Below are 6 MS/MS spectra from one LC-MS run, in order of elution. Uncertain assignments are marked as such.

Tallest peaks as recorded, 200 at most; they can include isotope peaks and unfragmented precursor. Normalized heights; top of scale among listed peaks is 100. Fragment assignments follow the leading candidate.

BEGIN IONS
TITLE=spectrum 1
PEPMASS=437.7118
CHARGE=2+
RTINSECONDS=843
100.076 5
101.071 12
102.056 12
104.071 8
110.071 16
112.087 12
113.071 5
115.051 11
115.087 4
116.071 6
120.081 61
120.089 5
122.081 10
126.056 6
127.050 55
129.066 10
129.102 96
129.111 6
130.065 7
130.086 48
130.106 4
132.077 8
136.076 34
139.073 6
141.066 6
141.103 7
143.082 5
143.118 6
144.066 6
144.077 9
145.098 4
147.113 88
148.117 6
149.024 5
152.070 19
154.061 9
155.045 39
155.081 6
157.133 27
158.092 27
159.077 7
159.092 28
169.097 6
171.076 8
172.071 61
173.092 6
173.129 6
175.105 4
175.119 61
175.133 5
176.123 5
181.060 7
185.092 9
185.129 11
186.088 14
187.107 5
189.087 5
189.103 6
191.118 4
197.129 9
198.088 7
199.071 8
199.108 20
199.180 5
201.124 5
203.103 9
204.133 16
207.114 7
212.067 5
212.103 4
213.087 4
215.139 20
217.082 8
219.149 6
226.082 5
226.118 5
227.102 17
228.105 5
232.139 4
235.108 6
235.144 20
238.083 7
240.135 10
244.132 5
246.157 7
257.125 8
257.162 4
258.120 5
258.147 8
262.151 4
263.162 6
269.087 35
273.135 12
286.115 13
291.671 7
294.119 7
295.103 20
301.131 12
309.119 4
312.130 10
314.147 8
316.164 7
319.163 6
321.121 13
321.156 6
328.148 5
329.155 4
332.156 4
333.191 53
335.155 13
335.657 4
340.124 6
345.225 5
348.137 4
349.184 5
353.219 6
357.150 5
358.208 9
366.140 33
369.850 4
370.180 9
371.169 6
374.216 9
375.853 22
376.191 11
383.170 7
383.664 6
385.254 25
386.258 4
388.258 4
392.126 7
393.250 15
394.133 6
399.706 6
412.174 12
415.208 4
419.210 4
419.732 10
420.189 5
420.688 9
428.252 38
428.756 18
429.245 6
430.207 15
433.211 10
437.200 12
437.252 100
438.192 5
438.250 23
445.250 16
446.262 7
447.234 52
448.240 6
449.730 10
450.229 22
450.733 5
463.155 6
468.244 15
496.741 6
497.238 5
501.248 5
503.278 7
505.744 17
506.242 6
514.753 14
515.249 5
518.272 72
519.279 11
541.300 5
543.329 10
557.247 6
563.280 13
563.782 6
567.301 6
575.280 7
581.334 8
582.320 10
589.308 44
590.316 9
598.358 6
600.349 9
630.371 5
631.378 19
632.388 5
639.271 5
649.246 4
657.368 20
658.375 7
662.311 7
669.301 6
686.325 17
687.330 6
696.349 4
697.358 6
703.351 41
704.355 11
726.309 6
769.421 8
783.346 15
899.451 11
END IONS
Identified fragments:
y1: 147.113
y2: 333.191
y3: 447.234
y4: 518.272
y5: 589.308
y6: 703.351
b2: 172.071
b3: 286.115
b4: 357.150
y1-H2O: 129.102
y1-NH3: 130.086
y2-NH3: 316.164
y3-NH3: 430.207
y4-NH3: 501.248
y6-NH3: 686.325
b2-H2O: 154.061
b2-NH3: 155.045
b3-NH3: 269.087
b4-NH3: 340.124
a2: 144.077
a3: 258.120
a4: 329.155
internal NAA: 257.125
internal NNAA: 371.169
Imm-W: 159.092
y1 M+1: 148.117
y3 M+1: 448.240
y4 M+1: 519.279
y5 M+1: 590.316
y6-NH3 M+1: 687.330
y6 M+1: 704.355
Top candidate: GNNAANWK
Estimated probability: 0.95
Alternatives: none in contention
Formula: C37H55N13O12 | Stretches of unproven order: G1-N2

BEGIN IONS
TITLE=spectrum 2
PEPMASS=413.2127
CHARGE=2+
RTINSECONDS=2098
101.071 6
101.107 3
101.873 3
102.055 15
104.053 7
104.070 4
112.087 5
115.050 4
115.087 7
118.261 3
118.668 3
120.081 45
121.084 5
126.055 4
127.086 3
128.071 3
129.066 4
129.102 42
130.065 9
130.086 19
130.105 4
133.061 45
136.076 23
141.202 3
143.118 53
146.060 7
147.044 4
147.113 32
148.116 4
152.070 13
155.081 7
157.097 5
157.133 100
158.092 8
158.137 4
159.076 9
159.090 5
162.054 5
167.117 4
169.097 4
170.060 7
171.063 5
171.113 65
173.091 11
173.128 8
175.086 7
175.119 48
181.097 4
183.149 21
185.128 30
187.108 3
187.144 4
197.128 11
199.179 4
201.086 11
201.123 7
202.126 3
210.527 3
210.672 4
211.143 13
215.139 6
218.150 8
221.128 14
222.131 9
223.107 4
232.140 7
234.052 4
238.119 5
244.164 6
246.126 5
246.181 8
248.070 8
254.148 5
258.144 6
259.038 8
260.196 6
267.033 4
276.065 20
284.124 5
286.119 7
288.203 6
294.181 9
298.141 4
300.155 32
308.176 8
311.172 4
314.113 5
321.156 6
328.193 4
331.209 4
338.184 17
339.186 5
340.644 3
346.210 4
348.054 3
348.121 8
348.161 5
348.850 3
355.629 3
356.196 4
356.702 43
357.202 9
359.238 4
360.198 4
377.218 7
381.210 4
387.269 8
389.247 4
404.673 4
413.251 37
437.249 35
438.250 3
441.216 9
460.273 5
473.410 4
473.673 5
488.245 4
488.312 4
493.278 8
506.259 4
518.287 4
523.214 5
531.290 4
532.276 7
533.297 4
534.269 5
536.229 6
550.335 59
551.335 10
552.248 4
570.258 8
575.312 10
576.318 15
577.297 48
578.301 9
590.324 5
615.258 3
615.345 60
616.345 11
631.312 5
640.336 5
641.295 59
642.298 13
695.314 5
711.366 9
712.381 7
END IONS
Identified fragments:
y1: 147.113
y2: 294.181
y3: 441.216
y4: 570.258
y5: 641.295
b2: 185.128
y1-H2O: 129.102
y1-NH3: 130.086
y3-CH4SO: 377.218
y4-CH4SO: 506.259
y4-H2O: 552.248
y5-CH4SO: 577.297
b2-H2O: 167.117
a2: 157.133
parent-CH4SO 2+: 381.210
internal AEM(ox): 348.121
Imm-K: 101.107
Imm-E: 102.055
Imm-M: 104.053
Imm-F: 120.081
Imm-F M+1: 121.084
y1-H2O M+1: 130.105
y1 M+1: 148.116
a2 M+1: 158.137
y5-CH4SO M+1: 578.301
y5 M+1: 642.298
Top candidate: ALAEM(ox)FK
Estimated probability: 0.85
Alternatives: none in contention
Formula: C37H60N8O11S | Stretches of unproven order: A1-L2

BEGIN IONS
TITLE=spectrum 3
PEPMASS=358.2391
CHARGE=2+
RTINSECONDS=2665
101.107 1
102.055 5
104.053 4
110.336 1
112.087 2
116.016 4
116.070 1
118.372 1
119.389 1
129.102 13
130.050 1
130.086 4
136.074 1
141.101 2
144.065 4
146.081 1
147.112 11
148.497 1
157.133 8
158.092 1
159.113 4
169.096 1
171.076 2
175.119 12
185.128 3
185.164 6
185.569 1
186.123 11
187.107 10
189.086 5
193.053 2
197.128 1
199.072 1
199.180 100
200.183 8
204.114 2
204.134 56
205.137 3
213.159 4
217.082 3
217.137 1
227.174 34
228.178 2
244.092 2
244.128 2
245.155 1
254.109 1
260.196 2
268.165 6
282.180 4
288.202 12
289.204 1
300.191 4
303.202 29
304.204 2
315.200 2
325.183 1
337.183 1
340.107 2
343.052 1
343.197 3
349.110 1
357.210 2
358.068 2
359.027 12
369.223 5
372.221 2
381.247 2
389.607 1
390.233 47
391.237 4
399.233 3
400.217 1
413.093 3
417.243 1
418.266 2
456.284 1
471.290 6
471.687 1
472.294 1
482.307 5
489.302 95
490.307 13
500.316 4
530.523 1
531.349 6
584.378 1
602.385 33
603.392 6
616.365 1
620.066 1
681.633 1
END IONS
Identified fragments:
y1: 147.112
y2: 204.134
y3: 303.202
y4: 390.233
y5: 489.302
y5 2+: 245.155
y6: 602.385
b2: 227.174
y1-H2O: 129.102
y1-NH3: 130.086
y2-H2O: 186.123
y2-NH3: 187.107
y4-H2O: 372.221
y5-H2O: 471.290
y6-H2O: 584.378
a2: 199.180
internal LV-CO: 185.164
internal LV: 213.159
internal SVG: 244.128
internal LVS-H2O: 282.180
internal LVS: 300.191
internal VSVG: 343.197
Imm-K: 101.107
a2 M+1: 200.183
y2 M+1: 205.137
b2 M+1: 228.178
y3 M+1: 304.204
y4 M+1: 391.237
y5-H2O M+1: 472.294
y5 M+1: 490.307
y6 M+1: 603.392
Top candidate: LLVSVGK
Estimated probability: 0.98
Alternatives: none in contention
Formula: C33H62N8O9 | Stretches of unproven order: none

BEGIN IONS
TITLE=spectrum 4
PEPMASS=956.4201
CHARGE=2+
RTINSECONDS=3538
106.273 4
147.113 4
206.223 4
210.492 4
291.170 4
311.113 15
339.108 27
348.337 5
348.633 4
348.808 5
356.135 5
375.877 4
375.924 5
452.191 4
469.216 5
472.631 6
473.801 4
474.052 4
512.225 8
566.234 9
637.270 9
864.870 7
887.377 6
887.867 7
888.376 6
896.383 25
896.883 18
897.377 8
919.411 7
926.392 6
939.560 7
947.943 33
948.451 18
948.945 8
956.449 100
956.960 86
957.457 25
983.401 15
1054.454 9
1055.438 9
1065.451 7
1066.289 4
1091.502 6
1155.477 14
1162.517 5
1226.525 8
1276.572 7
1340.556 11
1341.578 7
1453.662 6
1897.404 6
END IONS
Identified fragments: no ion series assigned
Top candidate: no peptide assigned

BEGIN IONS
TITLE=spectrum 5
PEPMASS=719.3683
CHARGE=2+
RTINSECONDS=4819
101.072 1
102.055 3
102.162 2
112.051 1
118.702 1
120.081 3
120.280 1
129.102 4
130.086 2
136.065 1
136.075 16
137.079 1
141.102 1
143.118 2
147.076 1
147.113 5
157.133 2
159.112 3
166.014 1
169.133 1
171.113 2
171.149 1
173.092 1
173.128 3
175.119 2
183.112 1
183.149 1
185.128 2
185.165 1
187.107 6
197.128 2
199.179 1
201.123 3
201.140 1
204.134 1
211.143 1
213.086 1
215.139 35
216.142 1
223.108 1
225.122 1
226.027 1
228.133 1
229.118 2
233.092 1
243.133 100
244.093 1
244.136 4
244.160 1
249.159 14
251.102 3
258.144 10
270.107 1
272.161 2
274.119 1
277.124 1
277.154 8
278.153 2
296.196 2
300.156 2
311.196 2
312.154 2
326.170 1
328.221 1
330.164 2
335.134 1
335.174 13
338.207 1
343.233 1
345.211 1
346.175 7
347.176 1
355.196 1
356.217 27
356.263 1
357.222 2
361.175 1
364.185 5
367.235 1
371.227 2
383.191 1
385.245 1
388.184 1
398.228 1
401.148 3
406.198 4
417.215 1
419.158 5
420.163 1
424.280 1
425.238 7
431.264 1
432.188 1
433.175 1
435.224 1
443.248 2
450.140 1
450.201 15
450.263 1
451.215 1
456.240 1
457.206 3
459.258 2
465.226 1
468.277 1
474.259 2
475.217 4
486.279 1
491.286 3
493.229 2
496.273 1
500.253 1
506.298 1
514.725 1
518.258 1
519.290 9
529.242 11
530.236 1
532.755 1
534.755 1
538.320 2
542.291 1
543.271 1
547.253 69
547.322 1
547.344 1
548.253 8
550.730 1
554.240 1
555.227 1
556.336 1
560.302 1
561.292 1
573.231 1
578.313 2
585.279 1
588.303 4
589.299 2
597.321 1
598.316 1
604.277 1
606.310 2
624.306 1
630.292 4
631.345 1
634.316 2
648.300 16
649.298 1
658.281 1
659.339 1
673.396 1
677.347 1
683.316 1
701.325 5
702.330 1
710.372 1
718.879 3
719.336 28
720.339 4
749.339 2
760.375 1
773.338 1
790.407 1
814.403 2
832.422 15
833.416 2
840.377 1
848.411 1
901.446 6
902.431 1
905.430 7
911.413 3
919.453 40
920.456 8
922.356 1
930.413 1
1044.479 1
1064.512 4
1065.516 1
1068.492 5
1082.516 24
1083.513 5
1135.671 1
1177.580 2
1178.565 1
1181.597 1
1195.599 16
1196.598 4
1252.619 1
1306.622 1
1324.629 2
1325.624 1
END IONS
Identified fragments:
y1: 175.119
y5: 631.345
y7: 832.422
y8: 919.453
y9: 1082.516
y10: 1195.599
y11: 1324.629
b2: 243.133
b3: 356.217
b5: 606.310
y7-H2O: 814.403
y8-H2O: 901.446
y8-NH3: 902.431
y9-H2O: 1064.512
y9-H2O 2+: 532.755
y10-H2O: 1177.580
y10-NH3: 1178.565
y11-H2O: 1306.622
b2-H2O: 225.122
b3-H2O: 338.207
b5-H2O: 588.303
a2: 215.139
a3: 328.221
a5: 578.313
parent-H2O 2+: 710.372
internal SV-CO: 159.112
internal SV: 187.107
internal YS-CO: 223.108
internal VQ: 228.133
internal YS-H2O: 233.092
internal IY-CO: 249.159
internal YS: 251.102
internal IY: 277.154
internal IYS-H2O: 346.175
internal IYS: 364.185
internal SNSV: 388.184
internal EIY: 406.198
internal EIYS: 493.229
Imm-Q: 101.072
Imm-E: 102.055
Imm-Y: 136.075
Imm-Y M+1: 137.079
a2 M+1: 216.142
b2 M+1: 244.136
internal IYS-H2O M+1: 347.176
b3 M+1: 357.222
y8 M+1: 920.456
y9-H2O M+1: 1065.516
y9 M+1: 1083.513
y10 M+1: 1196.598
y11 M+1: 1325.624
Top candidate: IEIYSNSVQQTR
Estimated probability: 0.50
Alternatives: none in contention

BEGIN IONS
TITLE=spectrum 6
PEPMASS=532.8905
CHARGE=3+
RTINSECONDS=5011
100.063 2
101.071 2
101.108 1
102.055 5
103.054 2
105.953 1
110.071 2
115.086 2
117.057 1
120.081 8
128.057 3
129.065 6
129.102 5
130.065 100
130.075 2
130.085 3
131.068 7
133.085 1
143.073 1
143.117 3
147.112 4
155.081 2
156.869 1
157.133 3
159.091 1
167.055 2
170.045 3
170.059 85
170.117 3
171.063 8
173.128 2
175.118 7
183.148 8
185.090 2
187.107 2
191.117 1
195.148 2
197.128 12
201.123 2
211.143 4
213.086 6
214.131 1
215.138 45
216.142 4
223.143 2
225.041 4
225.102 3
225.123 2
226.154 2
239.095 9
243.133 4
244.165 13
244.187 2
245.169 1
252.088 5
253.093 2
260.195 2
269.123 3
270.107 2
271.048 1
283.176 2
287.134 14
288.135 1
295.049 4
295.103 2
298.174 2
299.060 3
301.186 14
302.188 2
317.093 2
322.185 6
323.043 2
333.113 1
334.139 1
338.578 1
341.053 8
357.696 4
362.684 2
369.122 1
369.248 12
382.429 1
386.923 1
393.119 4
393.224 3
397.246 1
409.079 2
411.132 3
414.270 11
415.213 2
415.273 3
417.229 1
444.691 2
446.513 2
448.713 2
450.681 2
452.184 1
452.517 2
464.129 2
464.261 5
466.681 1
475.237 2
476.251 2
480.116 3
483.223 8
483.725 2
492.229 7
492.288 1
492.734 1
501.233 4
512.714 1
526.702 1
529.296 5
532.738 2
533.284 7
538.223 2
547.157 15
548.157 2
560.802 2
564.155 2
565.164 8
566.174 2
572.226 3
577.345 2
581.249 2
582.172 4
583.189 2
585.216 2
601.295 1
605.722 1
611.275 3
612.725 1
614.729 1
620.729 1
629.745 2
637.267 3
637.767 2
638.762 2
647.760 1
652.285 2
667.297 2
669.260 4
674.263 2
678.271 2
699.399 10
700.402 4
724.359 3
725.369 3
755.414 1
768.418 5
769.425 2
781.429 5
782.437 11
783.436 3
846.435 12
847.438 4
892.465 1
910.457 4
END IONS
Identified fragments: no ion series assigned
Top candidate: unassigned

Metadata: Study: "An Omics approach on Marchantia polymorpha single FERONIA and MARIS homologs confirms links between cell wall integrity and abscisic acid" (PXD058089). The biological source of the sample is Marchantia polymorpha. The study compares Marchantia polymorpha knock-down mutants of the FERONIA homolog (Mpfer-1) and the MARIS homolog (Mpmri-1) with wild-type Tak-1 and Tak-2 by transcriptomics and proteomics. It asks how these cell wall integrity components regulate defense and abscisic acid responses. Conditions of this sample: run type: fraction series; material: thallus with rhizoids; pooled conditions: Tak-1, Tak-2, Mpfer-1, Mpmri-1; extract: strong cation exchange fractionation; fraction: SCX fraction 6. Protease for the digest: trypsin. Fragmentation was carried out by HCD, with Q Exactive Plus as the instrument.